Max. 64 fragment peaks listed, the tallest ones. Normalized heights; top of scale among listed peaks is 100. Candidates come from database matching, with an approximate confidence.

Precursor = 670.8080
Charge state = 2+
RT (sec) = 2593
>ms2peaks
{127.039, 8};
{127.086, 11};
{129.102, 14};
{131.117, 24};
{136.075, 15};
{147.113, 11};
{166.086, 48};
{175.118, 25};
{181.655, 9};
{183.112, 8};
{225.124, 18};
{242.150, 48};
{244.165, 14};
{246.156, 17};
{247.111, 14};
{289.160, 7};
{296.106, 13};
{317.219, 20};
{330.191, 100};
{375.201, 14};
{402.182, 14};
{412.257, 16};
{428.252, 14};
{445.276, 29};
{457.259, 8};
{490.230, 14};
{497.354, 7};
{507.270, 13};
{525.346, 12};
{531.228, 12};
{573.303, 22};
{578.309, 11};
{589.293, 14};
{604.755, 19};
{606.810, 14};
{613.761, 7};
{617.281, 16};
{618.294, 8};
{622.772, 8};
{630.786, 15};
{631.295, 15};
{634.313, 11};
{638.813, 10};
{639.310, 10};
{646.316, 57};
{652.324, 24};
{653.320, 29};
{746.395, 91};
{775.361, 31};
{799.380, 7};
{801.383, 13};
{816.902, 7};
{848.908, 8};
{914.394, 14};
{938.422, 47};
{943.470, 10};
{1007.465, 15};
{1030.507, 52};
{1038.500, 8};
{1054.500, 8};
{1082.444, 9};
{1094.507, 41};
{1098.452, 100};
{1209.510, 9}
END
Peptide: VM(+15.99)SGGM(+15.99)PAAAFGGR
How sure: good
Could also be: nothing close
Molecular formula: C55H89N17O18S2
Calculated monoisotopic mass: 1339.6013 Da
Mass error: +0.1 ppm
Explained intensity: 23%
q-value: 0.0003
Ions assigned: 175.118 -> y1; 289.160 -> y3; 507.270 -> y5; 578.309 -> y6; 746.395 -> y8; 1007.465 -> y11; 1094.507 -> y12; 247.111 -> b2; 943.470 -> y11-CH4SO; 1030.507 -> y12-CH4SO; 183.112 -> b2-CH4SO; 638.813 -> precursor-CH4SO 2+; 639.310 -> precursor-CH4SO 2+ M+1
Likely also present: LQC(+57.02)YEGVDEAR, 2+, precursor 670.30. Ions: 242.150 -> b2; 246.156 -> y2; 375.201 -> y3; 402.182 -> b3; 589.293 -> y5; 646.316 -> y6; 775.361 -> y7; 938.422 -> y8; 1098.452 -> y9

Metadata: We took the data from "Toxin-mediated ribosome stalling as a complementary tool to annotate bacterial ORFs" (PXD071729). The material is from Mycobacterium tuberculosis H37Rv. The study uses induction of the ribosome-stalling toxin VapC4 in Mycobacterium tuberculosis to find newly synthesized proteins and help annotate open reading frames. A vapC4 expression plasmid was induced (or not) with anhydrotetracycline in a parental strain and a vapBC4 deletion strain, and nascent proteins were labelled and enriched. Digested with trypsin. The mass spectrometer was Orbitrap Eclipse.